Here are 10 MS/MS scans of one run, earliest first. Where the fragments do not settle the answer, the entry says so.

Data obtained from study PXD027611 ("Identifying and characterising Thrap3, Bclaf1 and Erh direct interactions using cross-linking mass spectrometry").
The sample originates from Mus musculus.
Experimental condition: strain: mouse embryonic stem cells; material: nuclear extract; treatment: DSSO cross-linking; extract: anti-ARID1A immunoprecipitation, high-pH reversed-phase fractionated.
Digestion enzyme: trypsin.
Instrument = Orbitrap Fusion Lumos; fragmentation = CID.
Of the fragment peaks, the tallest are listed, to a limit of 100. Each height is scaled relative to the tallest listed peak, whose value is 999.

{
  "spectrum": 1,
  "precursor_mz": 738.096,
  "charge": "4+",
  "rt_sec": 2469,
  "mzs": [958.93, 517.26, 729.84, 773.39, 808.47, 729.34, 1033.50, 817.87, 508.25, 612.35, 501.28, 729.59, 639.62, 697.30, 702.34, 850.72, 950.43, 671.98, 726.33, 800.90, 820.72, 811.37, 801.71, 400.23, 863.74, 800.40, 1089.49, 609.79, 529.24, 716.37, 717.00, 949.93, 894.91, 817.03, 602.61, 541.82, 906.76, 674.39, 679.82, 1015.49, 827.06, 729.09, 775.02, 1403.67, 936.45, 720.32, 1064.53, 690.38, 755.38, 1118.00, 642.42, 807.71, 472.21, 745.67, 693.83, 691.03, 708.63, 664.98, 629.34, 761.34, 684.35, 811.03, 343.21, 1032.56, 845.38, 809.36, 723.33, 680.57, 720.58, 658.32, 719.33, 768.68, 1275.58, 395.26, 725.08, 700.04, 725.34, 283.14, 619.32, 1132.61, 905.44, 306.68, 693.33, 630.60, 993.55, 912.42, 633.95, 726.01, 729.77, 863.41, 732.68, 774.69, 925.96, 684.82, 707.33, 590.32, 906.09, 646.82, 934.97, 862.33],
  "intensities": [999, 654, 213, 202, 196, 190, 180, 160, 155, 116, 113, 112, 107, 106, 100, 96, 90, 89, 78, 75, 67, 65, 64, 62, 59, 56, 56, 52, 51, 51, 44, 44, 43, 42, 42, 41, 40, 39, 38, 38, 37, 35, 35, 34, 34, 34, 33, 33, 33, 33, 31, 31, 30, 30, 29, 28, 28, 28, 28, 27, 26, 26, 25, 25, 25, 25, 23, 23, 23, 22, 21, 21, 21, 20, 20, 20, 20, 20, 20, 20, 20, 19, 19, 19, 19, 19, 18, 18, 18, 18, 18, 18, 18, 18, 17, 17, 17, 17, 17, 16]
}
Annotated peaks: 400.23 [y3], 501.28 [y4], 629.34 [y5], 716.37 [y6], 773.39 [y7], 936.45 [y8], 1033.50 [y9], 517.26 [y9(2+)], 609.79 [y11(2+)], 658.32 [y12(2+)], 807.71 [y23(3+)], 472.21 [b4], 529.24 [b5], 817.87 [b16(2+)], 894.91 [b18(2+)], 958.93 [b19(2+)], 1275.58 [b25(2+)], 755.38 [y7-H2O], 1015.49 [y9-H2O], 508.25 [y9-H2O(2+)], 809.36 [b16-NH3(2+)], 949.93 [b19-H2O(2+)], 950.43 [b19-NH3(2+)], 283.14 [internal QGP]
Putative peptide: SQQQGPPSGPQQGHGYPGQPYGSQTPQR, 90%
Theoretical neutral mass: 2948.3550 Da
Explained intensity: 49%
Observed mass: 2948.355 Da
Cleavage: one end was not made by the enzyme

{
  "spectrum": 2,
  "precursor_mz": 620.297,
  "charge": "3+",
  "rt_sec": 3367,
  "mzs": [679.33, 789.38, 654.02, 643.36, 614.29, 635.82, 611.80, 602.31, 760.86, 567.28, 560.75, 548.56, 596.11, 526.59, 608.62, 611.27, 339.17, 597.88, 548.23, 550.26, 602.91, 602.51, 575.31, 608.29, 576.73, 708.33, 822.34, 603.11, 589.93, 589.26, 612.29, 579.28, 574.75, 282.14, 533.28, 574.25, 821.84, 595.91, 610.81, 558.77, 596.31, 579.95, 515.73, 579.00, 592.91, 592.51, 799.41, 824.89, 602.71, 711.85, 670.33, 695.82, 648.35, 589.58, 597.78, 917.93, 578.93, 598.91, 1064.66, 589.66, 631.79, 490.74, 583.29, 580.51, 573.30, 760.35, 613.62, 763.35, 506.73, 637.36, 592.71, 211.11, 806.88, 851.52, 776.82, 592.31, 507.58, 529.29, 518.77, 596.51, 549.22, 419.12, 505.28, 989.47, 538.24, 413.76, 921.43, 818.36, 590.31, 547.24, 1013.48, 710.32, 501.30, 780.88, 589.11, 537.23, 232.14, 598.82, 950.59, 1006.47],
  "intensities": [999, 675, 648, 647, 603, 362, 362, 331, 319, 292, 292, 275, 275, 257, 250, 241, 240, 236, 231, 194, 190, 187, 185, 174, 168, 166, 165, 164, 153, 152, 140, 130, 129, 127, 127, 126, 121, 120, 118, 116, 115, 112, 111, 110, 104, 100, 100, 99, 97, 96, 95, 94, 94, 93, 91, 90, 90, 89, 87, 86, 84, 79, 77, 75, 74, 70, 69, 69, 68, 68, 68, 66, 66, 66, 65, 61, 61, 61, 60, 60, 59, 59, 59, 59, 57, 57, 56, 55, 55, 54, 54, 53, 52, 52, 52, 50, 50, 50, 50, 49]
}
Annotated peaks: 567.28 [y9(2+)], 635.82 [y10(2+)], 679.33 [y11(2+)], 760.86 [y12(2+)], 789.38 [y13(2+)], 526.59 [y13(3+)], 824.89 [y14(2+)], 550.26 [y14(3+)], 211.11 [b2], 282.14 [b3], 339.17 [b4], 589.26 [b6], 558.77 [y9-NH3(2+)], 670.33 [y11-H2O(2+)], 614.29 [prec-H2O(3+)]
Putative peptide: LN[Ammonia-loss]AGYSHTTTEWSRPR, 40%
Observed mass: 1857.869 Da

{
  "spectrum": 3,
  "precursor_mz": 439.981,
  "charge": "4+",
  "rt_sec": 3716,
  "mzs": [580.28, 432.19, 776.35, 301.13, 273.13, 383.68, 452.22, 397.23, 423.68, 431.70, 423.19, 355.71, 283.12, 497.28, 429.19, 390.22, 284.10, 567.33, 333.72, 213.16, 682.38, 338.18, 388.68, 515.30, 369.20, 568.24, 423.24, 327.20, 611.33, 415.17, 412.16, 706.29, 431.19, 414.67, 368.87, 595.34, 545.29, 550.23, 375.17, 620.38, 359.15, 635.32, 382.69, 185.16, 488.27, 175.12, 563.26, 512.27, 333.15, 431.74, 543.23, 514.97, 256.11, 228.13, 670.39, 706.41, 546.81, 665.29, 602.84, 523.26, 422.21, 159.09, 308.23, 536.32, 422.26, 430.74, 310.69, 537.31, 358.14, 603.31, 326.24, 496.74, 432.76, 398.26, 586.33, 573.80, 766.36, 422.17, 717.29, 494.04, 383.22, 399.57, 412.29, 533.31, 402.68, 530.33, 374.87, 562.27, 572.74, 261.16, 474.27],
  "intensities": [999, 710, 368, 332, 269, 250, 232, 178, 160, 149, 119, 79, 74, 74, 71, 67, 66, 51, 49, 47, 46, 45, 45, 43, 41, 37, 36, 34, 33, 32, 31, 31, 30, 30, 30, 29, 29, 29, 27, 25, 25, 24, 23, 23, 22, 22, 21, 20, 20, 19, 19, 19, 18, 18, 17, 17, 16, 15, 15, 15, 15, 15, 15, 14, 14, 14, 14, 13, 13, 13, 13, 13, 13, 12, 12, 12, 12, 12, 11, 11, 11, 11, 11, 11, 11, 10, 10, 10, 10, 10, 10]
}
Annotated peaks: 175.12 [y1], 383.22 [y6(2+)], 432.76 [y7(2+)], 497.28 [y8(2+)], 546.81 [y9(2+)], 595.34 [y10(2+)], 397.23 [y10(3+)], 488.27 [y13(3+)], 568.24 [b5], 665.29 [b6], 423.24 [y3-NH3], 586.33 [y10-H2O(2+)], 550.23 [b5-H2O]
Putative peptide: MYSSVPVEVPLN[Deamidated]HKR, 70%
Observed mass: 1755.895 Da

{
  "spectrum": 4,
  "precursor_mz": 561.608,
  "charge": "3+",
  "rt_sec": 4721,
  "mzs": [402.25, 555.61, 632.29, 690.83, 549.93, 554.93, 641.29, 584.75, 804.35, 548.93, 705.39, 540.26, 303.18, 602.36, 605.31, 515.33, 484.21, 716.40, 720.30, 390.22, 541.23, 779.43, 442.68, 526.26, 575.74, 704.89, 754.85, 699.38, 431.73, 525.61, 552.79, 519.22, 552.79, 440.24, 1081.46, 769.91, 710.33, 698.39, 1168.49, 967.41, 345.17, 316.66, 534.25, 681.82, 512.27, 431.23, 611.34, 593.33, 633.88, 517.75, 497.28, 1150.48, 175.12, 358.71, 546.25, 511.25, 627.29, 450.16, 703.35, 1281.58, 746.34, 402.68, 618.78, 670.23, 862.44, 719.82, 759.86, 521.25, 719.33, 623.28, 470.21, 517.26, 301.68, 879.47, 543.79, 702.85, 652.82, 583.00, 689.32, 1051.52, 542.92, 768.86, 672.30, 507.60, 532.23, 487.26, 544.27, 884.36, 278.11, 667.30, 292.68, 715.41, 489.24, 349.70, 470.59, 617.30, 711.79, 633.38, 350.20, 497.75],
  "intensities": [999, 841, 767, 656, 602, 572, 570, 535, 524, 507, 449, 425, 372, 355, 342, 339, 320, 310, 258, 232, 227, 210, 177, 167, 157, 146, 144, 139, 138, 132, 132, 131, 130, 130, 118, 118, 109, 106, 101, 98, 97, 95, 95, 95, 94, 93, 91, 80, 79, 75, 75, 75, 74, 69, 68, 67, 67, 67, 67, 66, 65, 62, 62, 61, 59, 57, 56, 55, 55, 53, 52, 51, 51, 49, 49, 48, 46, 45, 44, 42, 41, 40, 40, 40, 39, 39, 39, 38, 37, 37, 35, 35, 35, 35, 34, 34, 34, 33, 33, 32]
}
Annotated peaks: 175.12 [y1], 303.18 [y2], 402.25 [y3], 515.33 [y4], 602.36 [y5], 301.68 [y5(2+)], 716.40 [y6], 358.71 [y6(2+)], 879.47 [y7], 440.24 [y7(2+)], 497.75 [y8(2+)], 1051.52 [y9], 526.26 [y9(2+)], 519.22 [b5], 689.32 [b7], 804.35 [b8], 967.41 [b9], 1081.46 [b10], 1168.49 [b11], 1281.58 [b12], 292.68 [y5-H2O(2+)], 698.39 [y6-H2O], 699.38 [y6-NH3], 349.70 [y6-H2O(2+)], 350.20 [y6-NH3(2+)], 862.44 [y7-NH3], 431.23 [y7-H2O(2+)], 431.73 [y7-NH3(2+)], 489.24 [y8-NH3(2+)], 517.26 [y9-H2O(2+)], 517.75 [y9-NH3(2+)], 702.85 [y13-H2O(2+)], 672.30 [b7-NH3], 1150.48 [b11-H2O], 555.61 [prec-H2O(3+)], 450.16 [internal GDYN], 703.35 [y13-H2O(2+) isotope]
Putative peptide: PYGSNLGDYNSLVQR, 99%
Theoretical neutral mass: 1681.8060 Da
Explained intensity: 37%
Observed mass: 1681.802 Da

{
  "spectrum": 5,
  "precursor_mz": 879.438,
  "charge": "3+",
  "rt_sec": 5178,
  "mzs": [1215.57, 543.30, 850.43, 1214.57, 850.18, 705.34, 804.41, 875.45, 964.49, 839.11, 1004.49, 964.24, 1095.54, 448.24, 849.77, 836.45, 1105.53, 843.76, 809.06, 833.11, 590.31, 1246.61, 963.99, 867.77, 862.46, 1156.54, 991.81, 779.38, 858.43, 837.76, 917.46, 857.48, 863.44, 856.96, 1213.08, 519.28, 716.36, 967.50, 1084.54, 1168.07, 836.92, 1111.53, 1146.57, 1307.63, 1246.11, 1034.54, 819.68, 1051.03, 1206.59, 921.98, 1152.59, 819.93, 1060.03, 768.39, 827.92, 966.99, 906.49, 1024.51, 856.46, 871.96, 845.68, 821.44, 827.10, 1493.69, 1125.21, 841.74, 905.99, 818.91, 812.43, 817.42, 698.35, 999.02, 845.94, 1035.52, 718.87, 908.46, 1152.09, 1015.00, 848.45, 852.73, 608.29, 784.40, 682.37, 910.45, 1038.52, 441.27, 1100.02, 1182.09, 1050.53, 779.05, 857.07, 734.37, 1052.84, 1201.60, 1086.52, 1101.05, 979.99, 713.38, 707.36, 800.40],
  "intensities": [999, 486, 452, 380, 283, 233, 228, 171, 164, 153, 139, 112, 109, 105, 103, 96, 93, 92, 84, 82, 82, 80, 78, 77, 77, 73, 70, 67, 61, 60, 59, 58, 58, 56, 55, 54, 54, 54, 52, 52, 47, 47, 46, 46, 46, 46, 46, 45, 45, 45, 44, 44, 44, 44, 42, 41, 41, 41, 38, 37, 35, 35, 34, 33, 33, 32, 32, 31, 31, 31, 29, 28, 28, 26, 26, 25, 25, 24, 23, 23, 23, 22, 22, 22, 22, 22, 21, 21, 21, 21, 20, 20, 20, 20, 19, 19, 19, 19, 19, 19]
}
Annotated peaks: 448.24 [y4], 519.28 [y5], 590.31 [y6], 705.34 [y7], 804.41 [y8], 875.45 [y9], 1004.49 [y10], 1105.53 [y11], 1206.59 [y12], 858.43 [y9-NH3]
Putative peptide: LILNGKT[Phospho]LKGET[Phospho]TTEAVDAATAEK as its M+2 isotope, 65% or LILN[Deamidated]GKT[Phospho]LKGET[Phospho]TTEAVDAATAEK as its M+1 isotope, 10% or LILNGKTLKGET[Phospho]T[Phospho]TEAVDAATAEK as its M+2 isotope, 5% or LILNGKT[Phospho]LKGETT[Phospho]TEAVDAATAEK as its M+2 isotope, 5%
Observed mass: 2635.292 Da (M+2 peak)

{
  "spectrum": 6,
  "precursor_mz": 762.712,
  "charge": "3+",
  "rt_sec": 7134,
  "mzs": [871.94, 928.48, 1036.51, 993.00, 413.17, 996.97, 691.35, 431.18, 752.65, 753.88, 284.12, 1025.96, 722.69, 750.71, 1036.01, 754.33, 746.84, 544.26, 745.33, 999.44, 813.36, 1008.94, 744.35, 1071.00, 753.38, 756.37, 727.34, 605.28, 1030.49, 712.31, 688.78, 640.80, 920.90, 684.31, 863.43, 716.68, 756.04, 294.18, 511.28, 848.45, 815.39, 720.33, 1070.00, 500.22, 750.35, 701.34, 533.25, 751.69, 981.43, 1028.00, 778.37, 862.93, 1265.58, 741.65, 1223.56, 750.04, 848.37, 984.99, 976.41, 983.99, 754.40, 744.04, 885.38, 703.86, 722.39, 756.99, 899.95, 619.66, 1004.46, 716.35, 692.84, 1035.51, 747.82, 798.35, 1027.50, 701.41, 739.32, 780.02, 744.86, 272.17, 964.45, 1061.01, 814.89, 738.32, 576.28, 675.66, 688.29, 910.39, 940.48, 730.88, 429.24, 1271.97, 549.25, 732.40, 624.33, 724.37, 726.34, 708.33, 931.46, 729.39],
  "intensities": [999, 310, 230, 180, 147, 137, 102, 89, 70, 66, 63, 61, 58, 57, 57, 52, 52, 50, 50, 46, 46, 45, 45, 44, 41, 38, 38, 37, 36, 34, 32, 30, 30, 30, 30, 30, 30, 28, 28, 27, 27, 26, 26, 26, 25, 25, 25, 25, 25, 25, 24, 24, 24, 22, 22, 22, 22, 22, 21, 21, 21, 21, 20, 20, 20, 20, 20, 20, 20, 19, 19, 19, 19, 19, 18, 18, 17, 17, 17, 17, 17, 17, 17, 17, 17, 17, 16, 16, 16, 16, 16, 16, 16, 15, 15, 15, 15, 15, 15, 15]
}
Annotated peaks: 294.18 [y2], 722.39 [y6], 511.28 [y8(2+)], 701.34 [y11(2+)], 871.94 [y14(2+)], 928.48 [y15(2+)], 993.00 [y16(2+)], 1036.51 [y17(2+)], 691.35 [y17(3+)], 724.37 [y18(3+)], 431.18 [b4], 544.26 [b5], 754.40 [b7], 1265.58 [b11], 996.97 [b17(2+)], 692.84 [y11-NH3(2+)], 862.93 [y14-H2O(2+)], 863.43 [y14-NH3(2+)], 983.99 [y16-H2O(2+)], 1027.50 [y17-H2O(2+)], 1028.00 [y17-NH3(2+)], 284.12 [b3-H2O], 413.17 [b4-H2O]
Putative peptide: [Formyl]-SVSELPIMHQDWLNGKEFK, 50% or S[Formyl]VSELPIMHQDWLNGKEFK, 35%
Localization is not certain.
Observed mass: 2285.114 Da

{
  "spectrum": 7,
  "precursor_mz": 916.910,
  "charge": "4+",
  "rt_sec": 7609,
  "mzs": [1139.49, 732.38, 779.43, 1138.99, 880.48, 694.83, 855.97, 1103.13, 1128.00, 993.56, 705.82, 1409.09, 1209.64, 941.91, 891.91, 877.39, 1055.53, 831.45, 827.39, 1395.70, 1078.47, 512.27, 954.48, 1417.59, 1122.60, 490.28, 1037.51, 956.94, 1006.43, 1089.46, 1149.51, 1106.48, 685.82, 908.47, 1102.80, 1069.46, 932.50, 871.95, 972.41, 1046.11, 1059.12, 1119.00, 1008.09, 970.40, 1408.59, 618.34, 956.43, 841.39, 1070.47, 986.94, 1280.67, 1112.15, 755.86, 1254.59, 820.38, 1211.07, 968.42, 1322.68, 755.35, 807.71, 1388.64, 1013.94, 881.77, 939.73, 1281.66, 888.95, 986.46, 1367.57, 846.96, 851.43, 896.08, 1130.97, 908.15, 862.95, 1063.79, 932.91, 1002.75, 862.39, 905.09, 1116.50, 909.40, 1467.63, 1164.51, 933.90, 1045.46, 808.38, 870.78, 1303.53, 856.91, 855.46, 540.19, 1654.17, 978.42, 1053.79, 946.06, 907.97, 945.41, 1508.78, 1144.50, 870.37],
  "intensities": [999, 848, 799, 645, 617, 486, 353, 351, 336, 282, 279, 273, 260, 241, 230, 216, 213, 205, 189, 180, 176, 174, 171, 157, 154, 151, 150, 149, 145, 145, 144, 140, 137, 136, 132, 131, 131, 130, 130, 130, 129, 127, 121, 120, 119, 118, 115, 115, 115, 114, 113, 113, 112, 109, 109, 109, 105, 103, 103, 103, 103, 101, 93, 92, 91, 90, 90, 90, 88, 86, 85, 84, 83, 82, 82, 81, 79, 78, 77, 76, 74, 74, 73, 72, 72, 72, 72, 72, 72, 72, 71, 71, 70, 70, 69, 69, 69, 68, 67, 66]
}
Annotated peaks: 490.28 [y4], 618.34 [y5], 732.38 [y6], 831.45 [y7], 932.50 [y8], 1388.64 [y12], 694.83 [y12(2+)], 877.39 [y15(2+)], 941.91 [y16(2+)], 1006.43 [y17(2+)], 1045.46 [y26(3+)], 1149.51 [y29(3+)], 862.39 [y29(4+)], 1281.66 [b11], 827.39 [b14(2+)], 891.91 [b15(2+)], 956.43 [b16(2+)], 1013.94 [b17(2+)], 1089.46 [b18(2+)], 1138.99 [b19(2+)], 1417.59 [b24(2+)], 685.82 [y12-H2O(2+)], 932.91 [y16-H2O(2+)], 1408.59 [b24-H2O(2+)], 1409.09 [b24-NH3(2+)], 956.94 [b16(2+) isotope], 1139.49 [b19(2+) isotope]
Putative peptide: AFLQAILEHEEQDEEEDEVPDDETVNQMIAR and a sodium ion in place of a proton (+21.982 Da), position not fixed by the fragments, 40%
Observed mass: 3663.611 Da

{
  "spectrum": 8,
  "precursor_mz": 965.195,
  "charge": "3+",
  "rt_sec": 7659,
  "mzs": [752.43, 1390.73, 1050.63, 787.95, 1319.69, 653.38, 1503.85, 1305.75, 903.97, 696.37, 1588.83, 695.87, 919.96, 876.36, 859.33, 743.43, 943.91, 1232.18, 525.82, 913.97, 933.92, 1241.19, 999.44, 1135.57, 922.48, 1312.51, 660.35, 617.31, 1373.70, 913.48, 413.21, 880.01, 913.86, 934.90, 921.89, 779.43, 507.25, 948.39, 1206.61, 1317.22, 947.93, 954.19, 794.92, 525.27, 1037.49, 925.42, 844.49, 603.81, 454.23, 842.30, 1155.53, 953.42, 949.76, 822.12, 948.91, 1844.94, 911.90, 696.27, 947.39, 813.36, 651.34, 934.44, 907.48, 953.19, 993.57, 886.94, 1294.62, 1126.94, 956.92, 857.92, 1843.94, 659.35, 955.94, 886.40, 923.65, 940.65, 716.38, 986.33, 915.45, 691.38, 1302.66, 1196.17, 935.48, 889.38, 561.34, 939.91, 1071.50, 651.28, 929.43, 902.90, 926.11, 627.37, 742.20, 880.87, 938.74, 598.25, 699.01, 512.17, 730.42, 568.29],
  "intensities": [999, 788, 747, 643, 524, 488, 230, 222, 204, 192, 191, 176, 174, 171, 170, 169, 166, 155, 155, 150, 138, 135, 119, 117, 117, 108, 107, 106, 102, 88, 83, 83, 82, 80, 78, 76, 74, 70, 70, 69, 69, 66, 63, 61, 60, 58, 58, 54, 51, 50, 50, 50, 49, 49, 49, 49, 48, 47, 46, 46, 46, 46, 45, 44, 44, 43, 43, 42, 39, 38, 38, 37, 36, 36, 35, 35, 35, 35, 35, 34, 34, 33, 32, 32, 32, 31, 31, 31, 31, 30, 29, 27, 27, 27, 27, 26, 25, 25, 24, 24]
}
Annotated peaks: 1050.63 [y10], 525.82 [y10(2+)], 561.34 [y11(2+)], 1305.75 [y13], 653.38 [y13(2+)], 1503.85 [y15], 752.43 [y15(2+)], 787.95 [y16(2+)], 844.49 [y17(2+)], 880.01 [y18(2+)], 1241.19 [y25(2+)], 413.21 [b4], 1135.57 [b11], 1206.61 [b12], 1319.69 [b13], 1390.73 [b14], 1588.83 [b16], 1843.94 [b19], 743.43 [y15-H2O(2+)], 779.43 [y16-NH3(2+)], 1232.18 [y25-H2O(2+)], 1302.66 [b13-NH3], 1373.70 [b14-NH3], 454.23 [internal PTPSA], 1844.94 [b19 isotope]
Putative peptide: LNANPPNSDLVALAPTPSAPPPTLALVSR, 90%
Theoretical neutral mass: 2892.5709 Da
Explained intensity: 56%
Observed mass: 2892.563 Da
Cleavage: one end was not made by the enzyme

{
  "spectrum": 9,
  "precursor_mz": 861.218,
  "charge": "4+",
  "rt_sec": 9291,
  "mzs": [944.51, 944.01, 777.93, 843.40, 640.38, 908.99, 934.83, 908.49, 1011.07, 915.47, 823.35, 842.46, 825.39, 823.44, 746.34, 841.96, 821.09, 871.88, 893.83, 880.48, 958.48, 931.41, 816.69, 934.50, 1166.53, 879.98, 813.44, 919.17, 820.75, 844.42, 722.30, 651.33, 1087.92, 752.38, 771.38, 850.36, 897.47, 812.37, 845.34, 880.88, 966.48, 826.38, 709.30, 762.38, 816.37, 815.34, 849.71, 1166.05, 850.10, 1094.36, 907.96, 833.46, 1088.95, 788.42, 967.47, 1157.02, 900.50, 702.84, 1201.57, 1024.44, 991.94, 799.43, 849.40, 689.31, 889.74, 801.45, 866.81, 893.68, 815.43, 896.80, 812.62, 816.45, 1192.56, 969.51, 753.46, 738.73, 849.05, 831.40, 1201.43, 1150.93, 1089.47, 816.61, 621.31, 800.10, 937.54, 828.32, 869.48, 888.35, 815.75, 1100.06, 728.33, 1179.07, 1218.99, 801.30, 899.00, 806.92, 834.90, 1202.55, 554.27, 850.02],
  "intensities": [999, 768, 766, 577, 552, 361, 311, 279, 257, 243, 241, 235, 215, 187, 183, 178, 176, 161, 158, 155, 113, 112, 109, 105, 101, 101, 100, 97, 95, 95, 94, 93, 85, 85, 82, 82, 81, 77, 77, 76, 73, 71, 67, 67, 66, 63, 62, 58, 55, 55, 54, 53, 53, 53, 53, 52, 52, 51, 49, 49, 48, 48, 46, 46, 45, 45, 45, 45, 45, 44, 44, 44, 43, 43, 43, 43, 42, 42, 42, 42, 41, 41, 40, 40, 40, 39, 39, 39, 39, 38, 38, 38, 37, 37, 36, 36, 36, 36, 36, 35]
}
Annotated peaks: 640.38 [y6], 753.46 [y7], 777.93 [y16(2+)], 813.44 [y17(2+)], 841.96 [y18(2+)], 842.46 [y18(2+) isotope]
Putative peptide: GAGGFPLPPLSPGGGAVAAALGAPPPPAGPGMLPSPALR as its M+1 isotope, 60%
Observed mass: 3440.843 Da (M+1 peak)

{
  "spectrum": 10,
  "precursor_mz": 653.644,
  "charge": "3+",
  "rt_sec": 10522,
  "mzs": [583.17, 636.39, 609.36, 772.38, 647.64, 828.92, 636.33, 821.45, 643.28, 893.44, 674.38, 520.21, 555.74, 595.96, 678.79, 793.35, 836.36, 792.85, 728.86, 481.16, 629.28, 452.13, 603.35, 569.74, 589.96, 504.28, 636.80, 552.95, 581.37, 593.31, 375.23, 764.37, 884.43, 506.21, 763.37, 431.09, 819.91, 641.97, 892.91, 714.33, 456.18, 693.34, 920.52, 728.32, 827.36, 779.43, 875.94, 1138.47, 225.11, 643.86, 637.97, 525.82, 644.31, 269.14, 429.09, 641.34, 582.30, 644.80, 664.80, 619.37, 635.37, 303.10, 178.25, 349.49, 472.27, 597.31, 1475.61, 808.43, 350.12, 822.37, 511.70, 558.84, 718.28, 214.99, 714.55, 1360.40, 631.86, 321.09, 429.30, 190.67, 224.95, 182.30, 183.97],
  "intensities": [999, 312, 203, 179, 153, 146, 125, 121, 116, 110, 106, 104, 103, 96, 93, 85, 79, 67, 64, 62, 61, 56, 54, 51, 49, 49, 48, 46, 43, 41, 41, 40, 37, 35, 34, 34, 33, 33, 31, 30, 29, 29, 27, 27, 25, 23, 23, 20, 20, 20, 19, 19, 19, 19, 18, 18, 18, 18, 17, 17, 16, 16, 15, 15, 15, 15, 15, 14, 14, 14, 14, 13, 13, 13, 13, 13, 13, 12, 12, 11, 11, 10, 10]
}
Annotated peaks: 375.23 [y3], 504.28 [y4], 603.35 [y5], 674.38 [y6], 821.45 [y7], 920.52 [y8], 647.64 [prec-H2O(3+)]
Putative peptide: MELS[Phospho]AIGEQVFAVESIR, 90%
Theoretical neutral mass: 1957.9220 Da
Explained intensity: 11%
Observed mass: 1957.910 Da